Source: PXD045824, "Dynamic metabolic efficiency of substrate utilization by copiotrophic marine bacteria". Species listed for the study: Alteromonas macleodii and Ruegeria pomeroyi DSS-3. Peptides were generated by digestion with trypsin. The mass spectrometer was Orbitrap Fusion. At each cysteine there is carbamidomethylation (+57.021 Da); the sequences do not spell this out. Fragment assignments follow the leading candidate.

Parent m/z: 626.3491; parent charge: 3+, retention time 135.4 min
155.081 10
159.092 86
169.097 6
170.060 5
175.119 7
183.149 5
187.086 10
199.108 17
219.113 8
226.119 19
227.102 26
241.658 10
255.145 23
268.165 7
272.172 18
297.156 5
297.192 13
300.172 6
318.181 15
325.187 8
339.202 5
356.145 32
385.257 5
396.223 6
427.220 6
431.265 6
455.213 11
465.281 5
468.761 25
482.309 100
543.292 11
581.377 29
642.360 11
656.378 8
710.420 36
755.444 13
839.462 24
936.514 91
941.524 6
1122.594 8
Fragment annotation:
| m/z | ion |
|---|---|
| 175.12 | y1 +R |
| 272.17 | y2 +P |
| 385.26 | y3 +L |
| 482.31 | y4 +P |
| 241.66 | y4++ |
| 581.38 | y5 +V |
| 710.42 | y6 +E |
| 839.46 | y7 +E |
| 936.51 | y8 +P |
| 468.76 | y8++ |
| 1122.59 | y9 +W |
| 155.08 | b2 +GP |
| 226.12 | b3 +A |
| 325.19 | b4 +V |
| 396.22 | b5 +A |
| 543.29 | b6 +F |
| 642.36 | b7 +V |
| 755.44 | b8 +L |
| 941.52 | b9 +W |
| 255.15 | y2-NH3 |
| 465.28 | y4-NH3 |
| 297.19 | a4 |
| 169.10 | internal-PA |
| 199.11 | internal-PE-CO |
| 219.11 | internal-AF |
| 227.10 | internal-PE |
| 268.17 | internal-PAV |
| 300.17 | internal-LW |
| 318.18 | internal-VAF |
| 339.20 | internal-PAVA |
| 356.15 | internal-PEE |
| 431.27 | internal-AFVL |
| 455.21 | internal-PEEV |
| 159.09 | imm(W) |
Assignment: GPAVAFVLWPEEVPLPR, very strong
Intensity explained: 95% | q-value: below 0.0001 | Source protein: Phenylalanine--tRNA ligase beta subunit (pheT, Q5LMS3) | Location: 676-692 | Taxon: Ruegeria pomeroyi | Observed mass: 1876.025 Da